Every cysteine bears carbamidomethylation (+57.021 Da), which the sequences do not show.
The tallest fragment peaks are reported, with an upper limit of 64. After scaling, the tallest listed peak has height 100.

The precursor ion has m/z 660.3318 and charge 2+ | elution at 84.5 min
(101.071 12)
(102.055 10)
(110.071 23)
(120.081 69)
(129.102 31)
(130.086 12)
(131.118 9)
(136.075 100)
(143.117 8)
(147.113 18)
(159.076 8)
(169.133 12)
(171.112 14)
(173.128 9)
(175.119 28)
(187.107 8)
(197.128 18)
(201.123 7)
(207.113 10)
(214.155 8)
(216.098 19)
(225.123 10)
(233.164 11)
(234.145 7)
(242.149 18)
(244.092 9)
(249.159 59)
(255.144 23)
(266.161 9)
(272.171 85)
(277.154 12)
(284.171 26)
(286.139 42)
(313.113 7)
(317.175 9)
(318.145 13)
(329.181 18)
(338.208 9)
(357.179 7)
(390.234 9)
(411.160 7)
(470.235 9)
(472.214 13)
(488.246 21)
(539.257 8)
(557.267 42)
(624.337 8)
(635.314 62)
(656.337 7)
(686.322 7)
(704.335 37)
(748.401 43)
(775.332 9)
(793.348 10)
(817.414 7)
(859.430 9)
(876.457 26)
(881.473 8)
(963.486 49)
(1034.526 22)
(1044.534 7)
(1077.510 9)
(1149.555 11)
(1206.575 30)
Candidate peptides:
#1 IGDASQIFSEPR 99%
Mods: none; Formula: C57H90N16O20; Theoretical neutral mass: 1318.6517 Da; Order taken from the database: S9-E10
Peak labels: y1 at 175.12 | y2 at 272.17 | y4 at 488.25 | y5 at 635.31 | y6 at 748.40 | y7 at 876.46 | y8 at 963.49 | y9 at 1034.53 | y10 at 1149.56 | y11 at 1206.58 | b2 at 171.11 | b3 at 286.14 | b4 at 357.18 | y2-17 at 255.14 | y4-18 at 470.24 | y7-17 at 859.43 | a2 at 143.12 | a4 at 329.18 | int. AS at 159.08 | int. QI-28 at 214.16 | int. SQ at 216.10 | int. QI at 242.15 | int. GDA at 244.09 | imm Q at 101.07 | imm E at 102.06 | imm F at 120.08

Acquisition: Sample organism: Schistosoma mansoni. Experimental condition: material: male posterior third (back end); time: adult, 45 days after mouse infection; sex: male. Cleavage enzyme: trypsin.